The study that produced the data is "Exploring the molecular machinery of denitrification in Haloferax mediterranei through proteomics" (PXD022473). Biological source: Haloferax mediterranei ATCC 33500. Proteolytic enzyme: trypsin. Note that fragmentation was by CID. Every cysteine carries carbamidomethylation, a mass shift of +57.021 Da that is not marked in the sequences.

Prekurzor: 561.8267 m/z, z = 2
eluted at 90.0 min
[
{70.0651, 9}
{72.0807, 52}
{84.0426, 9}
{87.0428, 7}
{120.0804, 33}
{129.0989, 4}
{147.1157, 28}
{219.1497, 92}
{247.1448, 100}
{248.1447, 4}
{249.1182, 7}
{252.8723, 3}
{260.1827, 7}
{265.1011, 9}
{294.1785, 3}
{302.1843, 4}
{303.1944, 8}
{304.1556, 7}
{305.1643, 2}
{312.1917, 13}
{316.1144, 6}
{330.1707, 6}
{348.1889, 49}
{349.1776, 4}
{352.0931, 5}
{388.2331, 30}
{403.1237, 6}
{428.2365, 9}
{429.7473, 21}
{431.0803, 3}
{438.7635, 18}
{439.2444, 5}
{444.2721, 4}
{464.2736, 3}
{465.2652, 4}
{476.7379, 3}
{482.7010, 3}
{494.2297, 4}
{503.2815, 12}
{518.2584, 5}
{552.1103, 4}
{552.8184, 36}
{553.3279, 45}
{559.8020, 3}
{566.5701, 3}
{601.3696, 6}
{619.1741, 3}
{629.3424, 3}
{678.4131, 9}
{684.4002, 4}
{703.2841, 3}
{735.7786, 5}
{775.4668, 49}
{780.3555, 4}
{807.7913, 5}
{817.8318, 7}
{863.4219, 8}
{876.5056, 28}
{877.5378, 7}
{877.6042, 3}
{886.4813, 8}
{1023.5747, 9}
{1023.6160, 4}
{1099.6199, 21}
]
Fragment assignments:
70.0651,immonium P
72.0807,immonium V
120.0804,immonium F
147.1157,y1
219.1497,a2
247.1448,b2
294.1785,internal TPL-H2O
312.1917,internal TPL
348.1889,b3
388.2331,y7^2
429.7473,y8-H2O^2
438.7635,y8^2
503.2815,y9-H2O^2
552.8184,parent-H2O^2
553.3279,parent-NH3^2
678.4131,y6
775.4668,y7
876.5056,y8
1023.5747,y9
Proposed peptide: VFTPLTGFLK - 0.90
Mods: none
Chemical formula: C56H87N11O13
Error: -8.6 ppm
Explained intensity: 72%
Backbone bonds with an ion: 5 of 9
Stretches of unproven order: L5-L9